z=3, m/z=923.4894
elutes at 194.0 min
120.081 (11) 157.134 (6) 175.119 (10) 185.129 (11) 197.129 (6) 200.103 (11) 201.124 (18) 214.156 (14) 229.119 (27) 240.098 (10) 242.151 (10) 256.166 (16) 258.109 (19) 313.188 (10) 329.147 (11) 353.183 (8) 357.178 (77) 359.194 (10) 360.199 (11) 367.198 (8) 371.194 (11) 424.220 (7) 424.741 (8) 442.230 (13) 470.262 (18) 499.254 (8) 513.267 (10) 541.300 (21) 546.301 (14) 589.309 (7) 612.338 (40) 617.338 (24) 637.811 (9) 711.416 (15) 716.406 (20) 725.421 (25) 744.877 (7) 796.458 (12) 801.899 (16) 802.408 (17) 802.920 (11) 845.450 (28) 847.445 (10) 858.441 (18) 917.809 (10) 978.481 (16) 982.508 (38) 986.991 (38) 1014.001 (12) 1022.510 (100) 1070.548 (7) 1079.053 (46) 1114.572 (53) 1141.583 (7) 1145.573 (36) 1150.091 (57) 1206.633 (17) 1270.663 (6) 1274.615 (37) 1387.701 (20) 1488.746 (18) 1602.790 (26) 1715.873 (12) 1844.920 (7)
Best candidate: VEQIAAIAQELNTLEYHEVASVNAR
Assignment confidence: confident
Molecular formula: C120H194N34O41
Monoisotopic mass: 2767.4141 Da
Matched intensity: 92%
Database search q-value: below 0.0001
Order not shown by the fragments: V1-E2, S21-V22, N23-A24
Annotation: 1022.51 y18++, 357.18 b3, 1150.09 y21++, 1114.57 y20++, 1079.05 y19++, 612.34 b6, 982.51 y9, 986.99 y17++, 1274.62 y11, 1145.57 y10, 845.45 y8, 229.12 b2, 1602.79 y14, 725.42 b7, 617.34 y6, 541.30 b5, 1387.70 y12, 716.41 y7, 258.11 int EQ, 1488.75 y13, 858.44 y15++, 470.26 b4, 201.12 a2, 1206.63 y22++, 802.41 y14++ iso1, 978.48 y17-NH3++, 256.17 int IAA, 801.90 y14++, 546.30 y5, 214.16 int QI-CO, 442.23 int EQIA, 796.46 b8, 1715.87 y15, 1014.00 y18-NH3++, 185.13 int IA, 200.10 int AQ, 329.15 int AQE, 360.20 y3, 371.19 int EQI, 242.15 int QI, 175.12 y1, 847.45 y23+++, 240.10 int EQ-H2O, 313.19 int QIA, 917.81 p-NH3+++, 637.81 y11++, 353.18 int EQI-H2O, 1844.92 y16, 744.88 y13++, 1070.55 y19-NH3++, 1141.58 y21-NH3++, 157.13 int IA-CO, 1270.66 y23++

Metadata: Species of origin: Bombyx mori. The digest was prepared with trypsin. How were the spectra acquired? On Q Exactive HF, using HCD.